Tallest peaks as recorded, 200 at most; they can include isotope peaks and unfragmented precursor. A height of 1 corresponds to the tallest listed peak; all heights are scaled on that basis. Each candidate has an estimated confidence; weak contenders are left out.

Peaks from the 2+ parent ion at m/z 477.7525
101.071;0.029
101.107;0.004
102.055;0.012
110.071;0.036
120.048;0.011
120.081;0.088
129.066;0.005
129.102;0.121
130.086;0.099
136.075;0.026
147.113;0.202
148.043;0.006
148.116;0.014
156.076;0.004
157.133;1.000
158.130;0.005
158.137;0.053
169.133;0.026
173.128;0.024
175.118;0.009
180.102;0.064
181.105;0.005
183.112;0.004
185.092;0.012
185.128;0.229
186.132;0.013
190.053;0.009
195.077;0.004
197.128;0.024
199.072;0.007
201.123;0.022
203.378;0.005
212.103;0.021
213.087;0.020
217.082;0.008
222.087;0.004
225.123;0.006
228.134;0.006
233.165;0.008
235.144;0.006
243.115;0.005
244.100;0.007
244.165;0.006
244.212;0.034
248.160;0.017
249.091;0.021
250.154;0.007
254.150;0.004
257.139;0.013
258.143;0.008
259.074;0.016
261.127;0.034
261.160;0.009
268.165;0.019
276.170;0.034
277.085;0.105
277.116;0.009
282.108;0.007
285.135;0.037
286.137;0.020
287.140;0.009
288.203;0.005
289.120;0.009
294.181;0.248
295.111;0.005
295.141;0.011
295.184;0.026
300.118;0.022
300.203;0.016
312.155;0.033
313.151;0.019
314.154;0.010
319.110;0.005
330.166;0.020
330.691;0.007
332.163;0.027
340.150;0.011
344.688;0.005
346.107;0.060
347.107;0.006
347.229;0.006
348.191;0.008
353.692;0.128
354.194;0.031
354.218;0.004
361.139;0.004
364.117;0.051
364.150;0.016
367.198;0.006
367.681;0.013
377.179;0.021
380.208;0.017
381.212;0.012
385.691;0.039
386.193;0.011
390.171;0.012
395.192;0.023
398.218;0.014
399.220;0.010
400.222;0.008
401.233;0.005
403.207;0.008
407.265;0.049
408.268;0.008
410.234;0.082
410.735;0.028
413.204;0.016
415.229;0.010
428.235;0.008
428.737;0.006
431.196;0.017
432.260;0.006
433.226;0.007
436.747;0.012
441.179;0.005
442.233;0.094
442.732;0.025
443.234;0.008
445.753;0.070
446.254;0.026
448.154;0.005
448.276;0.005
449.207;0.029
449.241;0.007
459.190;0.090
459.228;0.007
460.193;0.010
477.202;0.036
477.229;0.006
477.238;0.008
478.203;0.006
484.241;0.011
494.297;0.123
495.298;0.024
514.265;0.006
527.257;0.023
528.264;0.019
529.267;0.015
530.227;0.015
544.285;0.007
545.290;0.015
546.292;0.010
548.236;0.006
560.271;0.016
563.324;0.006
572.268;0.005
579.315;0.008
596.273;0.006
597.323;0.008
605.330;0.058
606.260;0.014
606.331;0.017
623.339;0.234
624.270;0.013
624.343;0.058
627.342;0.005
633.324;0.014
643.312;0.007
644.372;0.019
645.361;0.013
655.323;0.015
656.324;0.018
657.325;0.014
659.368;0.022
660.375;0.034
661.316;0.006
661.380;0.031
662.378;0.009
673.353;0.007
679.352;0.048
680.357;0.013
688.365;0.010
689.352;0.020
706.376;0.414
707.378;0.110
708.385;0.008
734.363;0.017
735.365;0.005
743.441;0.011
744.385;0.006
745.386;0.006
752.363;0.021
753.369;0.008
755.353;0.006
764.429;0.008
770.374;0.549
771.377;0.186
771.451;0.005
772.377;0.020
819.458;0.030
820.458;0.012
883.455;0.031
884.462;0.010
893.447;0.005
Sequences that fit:
  ALM[Oxidation]ESIFK (confidence 99%)
Chemical formula: C43H71N9O13S | Matched intensity: 77% | Cleavages seen: 7 of 7 | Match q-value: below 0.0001 | Residues whose order the peaks leave open: none
Fragment matches:
147.113 y1
294.181 y2
407.265 y3
494.297 y4
623.339 y5
770.374 y6
385.691 y6++
883.455 y7
442.233 y7++
185.128 b2
332.163 b3
548.236 b5
661.316 b6
129.102 y1-H2O
130.086 y1-NH3
276.170 y2-H2O
605.330 y5-H2O
706.376 y6-CH4SO
752.363 y6-H2O
353.692 y6-CH4SO++
377.179 y6-NH3++
819.458 y7-CH4SO
410.234 y7-CH4SO++
433.226 y7-H2O++
268.165 b3-CH4SO
484.241 b5-CH4SO
530.227 b5-H2O
597.323 b6-CH4SO
643.312 b6-H2O
157.133 a2
633.324 a6
445.753 parent-CH4SO++
173.128 int SI-CO
183.112 int SI-H2O
199.072 int ES-H2O
201.123 int SI
217.082 int ES
233.165 int IF-CO
249.091 int M[Oxidation]E-CO
259.074 int M[Oxidation]E-H2O
261.127 int LM[Oxidation]
261.160 int IF
277.085 int M[Oxidation]E
312.155 int ESI-H2O
330.166 int ESI
346.107 int M[Oxidation]ES-H2O
348.191 int SIF
364.117 int M[Oxidation]ES
390.171 int LM[Oxidation]E
477.202 int LM[Oxidation]ES
101.107 imm K
102.055 imm E
120.081 imm F
148.116 y1 13C
158.137 a2 13C
186.132 b2 13C
295.184 y2 13C
347.107 int M[Oxidation]ES-H2O 13C
354.194 y6-CH4SO++ 13C
386.193 y6++ 13C
408.268 y3 13C
410.735 y7-CH4SO++ 13C
442.732 y7++ 13C
443.234 y7++ 13C2
446.254 parent-CH4SO++ 13C
478.203 int LM[Oxidation]ES 13C
495.298 y4 13C
606.331 y5-H2O 13C
624.343 y5 13C
707.378 y6-CH4SO 13C
708.385 y6-CH4SO 13C2
753.369 y6-H2O 13C
771.377 y6 13C
772.377 y6 13C2
820.458 y7-CH4SO 13C
884.462 y7 13C

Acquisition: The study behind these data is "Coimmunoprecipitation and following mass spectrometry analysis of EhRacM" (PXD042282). Species: Entamoeba histolytica HM-1:IMSS. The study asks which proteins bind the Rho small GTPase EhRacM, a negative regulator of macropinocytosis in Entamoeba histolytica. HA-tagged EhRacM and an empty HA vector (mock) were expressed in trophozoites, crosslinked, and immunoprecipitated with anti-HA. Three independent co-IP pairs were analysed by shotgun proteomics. Sample conditions: strain: HM-1:IMSS; material: trophozoites; genotype: HA-EhRacM overexpression; treatment: DSP crosslinking; medium: BIS medium; extract: anti-HA co-immunoprecipitation eluate. Peptides were produced with trypsin as the protease. The instrument in this experiment was Orbitrap Fusion Lumos.